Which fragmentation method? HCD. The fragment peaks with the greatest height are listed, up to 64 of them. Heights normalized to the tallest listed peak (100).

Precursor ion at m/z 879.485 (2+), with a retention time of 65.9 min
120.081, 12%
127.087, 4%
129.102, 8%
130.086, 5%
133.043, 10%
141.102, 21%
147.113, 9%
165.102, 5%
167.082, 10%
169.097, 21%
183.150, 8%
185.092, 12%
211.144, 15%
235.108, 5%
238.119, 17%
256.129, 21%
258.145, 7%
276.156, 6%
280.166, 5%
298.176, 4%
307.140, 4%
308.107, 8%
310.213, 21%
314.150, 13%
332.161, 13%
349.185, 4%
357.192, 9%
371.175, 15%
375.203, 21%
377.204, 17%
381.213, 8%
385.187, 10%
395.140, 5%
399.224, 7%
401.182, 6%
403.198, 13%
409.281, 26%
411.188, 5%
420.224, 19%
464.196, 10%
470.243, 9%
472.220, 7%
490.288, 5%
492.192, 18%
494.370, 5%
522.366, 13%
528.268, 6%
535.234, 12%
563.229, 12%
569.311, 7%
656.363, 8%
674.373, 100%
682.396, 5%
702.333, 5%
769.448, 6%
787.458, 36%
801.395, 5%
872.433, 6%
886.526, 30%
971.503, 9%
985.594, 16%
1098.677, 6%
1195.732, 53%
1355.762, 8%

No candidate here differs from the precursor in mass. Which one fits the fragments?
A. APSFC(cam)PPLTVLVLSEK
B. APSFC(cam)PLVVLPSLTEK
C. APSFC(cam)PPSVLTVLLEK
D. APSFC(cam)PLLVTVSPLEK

Pick B, APSFC(cam)PLVVLPSLTEK. Matched b and y ions: 9 for A, 17 for B, 9 for C and 10 for D.

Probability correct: 0.99
Matched peaks: y1 +K at 147.113 | y2 +E at 276.156 | y3 +T at 377.204 | y4 +L at 490.288 | y6 +PS at 674.373 | y7 +L at 787.458 | y8 +V at 886.526 | y9 +V at 985.594 | y10 +L at 1098.677 | y11 +P at 1195.732 | y12 +C(cam) at 1355.762 | b2 +AP at 169.097 | b3 +S at 256.129 | b4 +F at 403.198 | b5 +C(cam) at 563.229 | b8 +PLV at 872.433 | b9 +V at 971.503 | y1-H2O at 129.102 | y1-NH3 at 130.086 | y2-H2O at 258.145 | y6-H2O at 656.363 | y7-H2O at 769.448 | b3-H2O at 238.119 | b4-H2O at 385.187 | a2 at 141.102 | a4 at 375.203 | a5 at 535.234 | int. PS-H2O at 167.082 | int. PL-CO at 183.150 | int. PS at 185.092 | int. PL at 211.144 | int. SF at 235.108 | int. LPS-H2O at 280.166 | int. LPS at 298.176 | int. FC(cam) at 308.107 | int. PLV at 310.213 | int. PSF-H2O at 314.150 | int. PSF at 332.161 | int. C(cam)PL at 371.175 | int. SFC(cam) at 395.140 | int. PSLT at 399.224 | int. PLVV at 409.281 | int. C(cam)PLV at 470.243 | int. PSFC(cam) at 492.192 | int. PLVVL at 522.366 | int. PSLTE at 528.268 | int. PSFC(cam)PL at 702.333 | immonium F at 120.081 | immonium C(cam) at 133.043